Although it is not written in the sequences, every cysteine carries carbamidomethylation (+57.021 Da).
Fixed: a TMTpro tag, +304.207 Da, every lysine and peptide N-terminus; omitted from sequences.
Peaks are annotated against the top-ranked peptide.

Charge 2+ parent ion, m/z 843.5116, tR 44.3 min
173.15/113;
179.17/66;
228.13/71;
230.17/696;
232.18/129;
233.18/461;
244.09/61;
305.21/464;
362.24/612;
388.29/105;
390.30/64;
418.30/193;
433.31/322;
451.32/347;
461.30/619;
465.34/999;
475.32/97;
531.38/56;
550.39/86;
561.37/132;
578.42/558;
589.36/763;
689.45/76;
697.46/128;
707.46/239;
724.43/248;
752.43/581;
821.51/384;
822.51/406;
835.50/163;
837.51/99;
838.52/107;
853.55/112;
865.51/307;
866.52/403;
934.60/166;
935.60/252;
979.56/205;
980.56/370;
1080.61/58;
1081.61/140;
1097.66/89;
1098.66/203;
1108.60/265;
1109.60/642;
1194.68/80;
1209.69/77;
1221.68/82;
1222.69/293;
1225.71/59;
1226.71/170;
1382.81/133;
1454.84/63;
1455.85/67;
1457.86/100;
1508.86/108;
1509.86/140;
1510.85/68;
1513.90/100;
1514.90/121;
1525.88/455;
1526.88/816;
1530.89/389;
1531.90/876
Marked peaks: no assignments
Call: unknown
Measured neutral mass: 1685.009 Da

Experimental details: Source species: Homo sapiens. Sample details: material: cells; health: childhood B cell precursor acute lymphoblastic leukemia; extract: soluble protein after heat treatment; fraction: 56. Peptides were produced with trypsin as the protease. Instrument: Q Exactive HF; fragmentation: HCD.